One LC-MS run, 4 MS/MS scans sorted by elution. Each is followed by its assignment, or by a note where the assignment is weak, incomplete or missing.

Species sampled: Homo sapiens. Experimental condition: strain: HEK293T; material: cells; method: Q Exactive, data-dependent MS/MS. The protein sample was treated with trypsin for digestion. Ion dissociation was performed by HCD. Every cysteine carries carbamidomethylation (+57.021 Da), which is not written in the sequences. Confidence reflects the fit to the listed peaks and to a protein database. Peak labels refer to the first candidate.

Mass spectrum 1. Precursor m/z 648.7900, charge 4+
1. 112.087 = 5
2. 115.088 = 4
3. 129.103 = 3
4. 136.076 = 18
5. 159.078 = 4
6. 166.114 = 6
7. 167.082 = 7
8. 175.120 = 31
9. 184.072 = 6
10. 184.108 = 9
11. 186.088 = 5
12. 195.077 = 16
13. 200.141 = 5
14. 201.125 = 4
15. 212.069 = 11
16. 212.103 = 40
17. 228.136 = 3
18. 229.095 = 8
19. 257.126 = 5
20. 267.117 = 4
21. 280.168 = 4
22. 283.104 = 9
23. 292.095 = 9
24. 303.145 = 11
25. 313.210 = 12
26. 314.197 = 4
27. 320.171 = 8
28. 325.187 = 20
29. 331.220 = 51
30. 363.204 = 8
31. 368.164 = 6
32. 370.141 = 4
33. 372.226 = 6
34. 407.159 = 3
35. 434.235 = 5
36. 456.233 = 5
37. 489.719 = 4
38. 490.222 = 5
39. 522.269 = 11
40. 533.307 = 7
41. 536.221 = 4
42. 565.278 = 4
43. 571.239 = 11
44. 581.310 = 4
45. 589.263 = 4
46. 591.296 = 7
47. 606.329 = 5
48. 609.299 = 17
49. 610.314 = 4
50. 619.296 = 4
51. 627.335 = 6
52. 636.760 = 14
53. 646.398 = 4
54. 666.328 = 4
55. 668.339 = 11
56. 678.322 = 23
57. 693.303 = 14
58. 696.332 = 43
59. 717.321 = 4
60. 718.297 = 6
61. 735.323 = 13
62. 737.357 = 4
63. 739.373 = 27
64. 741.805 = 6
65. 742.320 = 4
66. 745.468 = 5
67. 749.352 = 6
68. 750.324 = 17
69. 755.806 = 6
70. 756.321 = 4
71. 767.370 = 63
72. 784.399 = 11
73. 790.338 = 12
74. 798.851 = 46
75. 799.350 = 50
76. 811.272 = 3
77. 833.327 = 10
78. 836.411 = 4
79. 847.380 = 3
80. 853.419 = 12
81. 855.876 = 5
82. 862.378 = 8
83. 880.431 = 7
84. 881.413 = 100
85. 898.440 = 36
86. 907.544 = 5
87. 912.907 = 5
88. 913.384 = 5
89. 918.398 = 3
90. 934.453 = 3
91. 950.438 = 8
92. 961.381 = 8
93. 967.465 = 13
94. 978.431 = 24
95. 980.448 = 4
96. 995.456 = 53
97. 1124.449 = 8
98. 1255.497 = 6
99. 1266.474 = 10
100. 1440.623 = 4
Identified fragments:
imm. R-NH3	112.09
imm. Y	136.08
internal-SA	159.08
y(2)++	166.11
y(1)	175.12
internal-NP-CO	184.11
internal-AN	186.09
internal-NL-CO	200.14
internal-NP	212.10
internal-NL	228.14
internal-NN	229.10
b(2)-NH3	303.15
y(2)-H2O	313.21
y(2)-NH3	314.20
b(2)	320.17
internal-PNL	325.19
y(2)	331.22
y(5)++	368.16
internal-YQD	407.16
b(9)-NH3++	489.72
b(9)-NH3++ 13C	490.22
b(4)	522.27
y(8)++	571.24
b(5)-H2O	591.30
b(5)	609.30
internal-PNLMY	619.30
y(9)++	636.76
a(6)	668.34
b(6)-H2O	678.32
y(10)++	693.30
b(6)	696.33
y(5)-NH3	718.30
y(5)	735.32
a(7)	739.37
y(11)-NH3++	741.81
y(11)++	750.32
b(7)	767.37
y(12)-NH3++	790.34
y(12)++	798.85
y(12)++ 13C	799.35
y(6)-NH3	833.33
a(8)	853.42
y(13)++	855.88
b(8)	881.41
y(7)-NH3	961.38
a(9)	967.47
b(9)-NH3	978.43
b(9)	995.46
y(8)-NH3	1124.45
y(9)-NH3	1255.50
Possible peptides: {"YRTTSSANNPNLMYQDECDRR via the M+1 peak": "90%"}
Backbone bonds with an ion: 14 of 20

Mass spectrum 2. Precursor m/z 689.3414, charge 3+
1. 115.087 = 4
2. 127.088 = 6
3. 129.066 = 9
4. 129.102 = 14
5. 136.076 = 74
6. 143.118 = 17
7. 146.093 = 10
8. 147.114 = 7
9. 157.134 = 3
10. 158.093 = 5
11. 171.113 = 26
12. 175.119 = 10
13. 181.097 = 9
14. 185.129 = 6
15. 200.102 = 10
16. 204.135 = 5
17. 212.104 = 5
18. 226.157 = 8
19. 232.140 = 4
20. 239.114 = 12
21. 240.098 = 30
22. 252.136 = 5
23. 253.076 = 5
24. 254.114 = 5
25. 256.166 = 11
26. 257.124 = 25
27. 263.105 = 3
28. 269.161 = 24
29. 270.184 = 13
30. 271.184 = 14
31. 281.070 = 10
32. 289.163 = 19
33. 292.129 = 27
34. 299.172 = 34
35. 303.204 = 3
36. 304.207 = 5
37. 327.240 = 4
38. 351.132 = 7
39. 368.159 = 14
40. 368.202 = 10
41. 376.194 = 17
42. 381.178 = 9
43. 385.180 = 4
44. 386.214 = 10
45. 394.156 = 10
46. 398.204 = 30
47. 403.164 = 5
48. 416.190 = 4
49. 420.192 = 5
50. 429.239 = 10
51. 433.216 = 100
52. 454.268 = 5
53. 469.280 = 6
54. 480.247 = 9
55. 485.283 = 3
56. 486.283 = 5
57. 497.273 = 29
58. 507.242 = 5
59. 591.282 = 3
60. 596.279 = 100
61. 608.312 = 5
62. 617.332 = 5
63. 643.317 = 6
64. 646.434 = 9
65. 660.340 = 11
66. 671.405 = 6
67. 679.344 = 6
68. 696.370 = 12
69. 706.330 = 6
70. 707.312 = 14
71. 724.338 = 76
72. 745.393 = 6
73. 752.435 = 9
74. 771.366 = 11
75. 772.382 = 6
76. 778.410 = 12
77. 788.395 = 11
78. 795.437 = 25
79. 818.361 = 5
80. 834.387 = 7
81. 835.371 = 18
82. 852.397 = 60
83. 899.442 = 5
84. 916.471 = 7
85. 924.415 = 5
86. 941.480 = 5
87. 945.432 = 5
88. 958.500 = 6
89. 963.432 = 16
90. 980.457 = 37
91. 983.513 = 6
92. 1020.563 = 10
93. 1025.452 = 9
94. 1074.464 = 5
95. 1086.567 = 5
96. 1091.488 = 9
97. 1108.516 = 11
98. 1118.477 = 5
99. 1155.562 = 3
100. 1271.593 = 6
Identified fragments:
a(1)	115.09
imm. Y	136.08
y(1)-NH3	158.09
y(1)	175.12
internal-AQ	200.10
internal-PK	226.16
y(2)	232.14
internal-QQ	257.12
y(3)	289.16
internal-YQ	292.13
y(4)	376.19
y(5)-NH3	416.19
y(5)	433.22
internal-PKEV	454.27
y(6)	596.28
internal-PKEVY	617.33
b(6)-NH3	679.34
b(6)	696.37
y(7)-H2O	706.33
y(7)-NH3	707.31
y(7)	724.34
internal-PKEVYQ	745.39
b(7)-NH3	778.41
b(7)	795.44
y(8)-H2O	834.39
y(8)-NH3	835.37
y(8)	852.40
b(8)-NH3	941.48
b(8)	958.50
y(9)-NH3	963.43
y(9)	980.46
b(9)	1086.57
y(10)-NH3	1091.49
y(10)	1108.52
Possible peptides: {"(carb)-VAQPKEVYQQQQYGSGGR": "70%", "VAQPK(carb)EVYQQQQYGSGGR": "30%"}
Same sequence; the site is what is uncertain.

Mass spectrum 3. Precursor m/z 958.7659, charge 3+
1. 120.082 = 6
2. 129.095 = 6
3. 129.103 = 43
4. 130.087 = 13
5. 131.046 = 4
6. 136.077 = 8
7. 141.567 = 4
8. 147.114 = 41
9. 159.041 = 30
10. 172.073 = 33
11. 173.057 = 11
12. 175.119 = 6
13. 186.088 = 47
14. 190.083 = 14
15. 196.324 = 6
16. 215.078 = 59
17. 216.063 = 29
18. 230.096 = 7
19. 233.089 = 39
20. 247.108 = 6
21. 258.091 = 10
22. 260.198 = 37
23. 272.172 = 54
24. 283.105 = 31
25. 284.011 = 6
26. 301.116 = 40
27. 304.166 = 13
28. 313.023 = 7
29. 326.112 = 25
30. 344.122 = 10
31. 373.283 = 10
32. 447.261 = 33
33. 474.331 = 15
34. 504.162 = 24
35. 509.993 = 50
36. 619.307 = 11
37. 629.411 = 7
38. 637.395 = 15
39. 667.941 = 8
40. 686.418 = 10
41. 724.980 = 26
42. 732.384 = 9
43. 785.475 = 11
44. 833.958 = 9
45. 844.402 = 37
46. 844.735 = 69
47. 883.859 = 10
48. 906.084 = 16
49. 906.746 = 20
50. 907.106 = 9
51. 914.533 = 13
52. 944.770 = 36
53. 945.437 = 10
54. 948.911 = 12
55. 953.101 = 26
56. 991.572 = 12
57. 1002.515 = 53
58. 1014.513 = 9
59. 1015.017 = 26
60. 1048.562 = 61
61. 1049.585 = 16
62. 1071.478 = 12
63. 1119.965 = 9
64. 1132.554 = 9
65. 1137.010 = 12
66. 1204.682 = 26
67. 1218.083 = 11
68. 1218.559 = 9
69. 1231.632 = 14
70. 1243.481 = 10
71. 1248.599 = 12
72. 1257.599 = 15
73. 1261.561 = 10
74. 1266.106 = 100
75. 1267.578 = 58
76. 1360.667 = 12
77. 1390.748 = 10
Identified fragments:
y(1)-H2O	129.10
y(1)-NH3	130.09
a(1)	131.05
imm. Y	136.08
y(1)	147.11
b(1)	159.04
b(2)	216.06
y(2)	260.20
b(3)-H2O	326.11
b(3)	344.12
y(3)	373.28
y(4)	474.33
internal-PCMD	504.16
y(5)	637.40
y(22)+++	844.40
y(22)+++ 13C	844.74
precursor-NH3+++	953.10
y(18)++	1014.51
Possible peptides: {"(carb)-DGQPCMDHDRQTGEGVGPQEYTLLK": "90%"}
Backbone bonds with an ion: 9 of 24

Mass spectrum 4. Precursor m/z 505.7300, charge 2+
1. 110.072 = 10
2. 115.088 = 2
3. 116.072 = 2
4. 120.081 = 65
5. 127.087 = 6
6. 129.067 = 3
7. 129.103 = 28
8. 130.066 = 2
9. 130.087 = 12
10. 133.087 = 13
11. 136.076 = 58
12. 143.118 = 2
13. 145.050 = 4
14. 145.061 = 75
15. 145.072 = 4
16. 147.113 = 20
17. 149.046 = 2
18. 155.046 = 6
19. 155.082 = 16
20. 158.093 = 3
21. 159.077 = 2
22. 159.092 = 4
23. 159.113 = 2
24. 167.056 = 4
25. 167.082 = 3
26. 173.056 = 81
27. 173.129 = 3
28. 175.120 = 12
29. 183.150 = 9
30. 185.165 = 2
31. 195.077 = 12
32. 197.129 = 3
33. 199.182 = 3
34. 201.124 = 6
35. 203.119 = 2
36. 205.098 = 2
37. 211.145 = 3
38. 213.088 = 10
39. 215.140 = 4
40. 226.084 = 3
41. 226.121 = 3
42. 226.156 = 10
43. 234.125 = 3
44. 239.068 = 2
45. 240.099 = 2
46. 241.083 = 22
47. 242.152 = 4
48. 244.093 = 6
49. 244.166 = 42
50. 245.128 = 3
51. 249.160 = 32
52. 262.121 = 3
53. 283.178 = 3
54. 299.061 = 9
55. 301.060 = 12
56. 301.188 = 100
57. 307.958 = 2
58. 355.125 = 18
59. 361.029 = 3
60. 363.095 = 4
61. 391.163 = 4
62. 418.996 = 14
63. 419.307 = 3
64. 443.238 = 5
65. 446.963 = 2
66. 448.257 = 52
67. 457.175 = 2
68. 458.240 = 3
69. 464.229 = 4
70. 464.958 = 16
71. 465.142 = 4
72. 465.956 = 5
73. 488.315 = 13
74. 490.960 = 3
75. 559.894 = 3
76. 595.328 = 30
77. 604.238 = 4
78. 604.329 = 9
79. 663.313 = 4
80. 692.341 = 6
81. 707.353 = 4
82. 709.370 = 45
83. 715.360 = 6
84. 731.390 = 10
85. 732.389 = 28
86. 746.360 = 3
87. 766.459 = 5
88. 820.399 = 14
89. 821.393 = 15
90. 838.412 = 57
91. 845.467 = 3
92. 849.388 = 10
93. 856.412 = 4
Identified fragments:
imm. F	120.08
internal-GP-CO	127.09
y(1)-H2O	129.10
y(1)-NH3	130.09
a(1)	145.06
y(1)	147.11
internal-GP	155.08
b(1)	173.06
internal-FG	205.10
internal-EN-H2O	226.08
y(2)-H2O	226.16
internal-NF-CO	234.13
internal-EN	244.09
y(2)	244.17
internal-NF	262.12
y(3)-H2O	283.18
y(3)	301.19
internal-ENF	391.16
y(4)	448.26
y(5)	595.33
y(6)-NH3	692.34
y(6)	709.37
y(7)-H2O	820.40
y(7)-NH3	821.39
y(7)	838.41
Possible peptides: {"(carb)-EENFFGPK": "90%"}
Backbone bonds with an ion: 7 of 7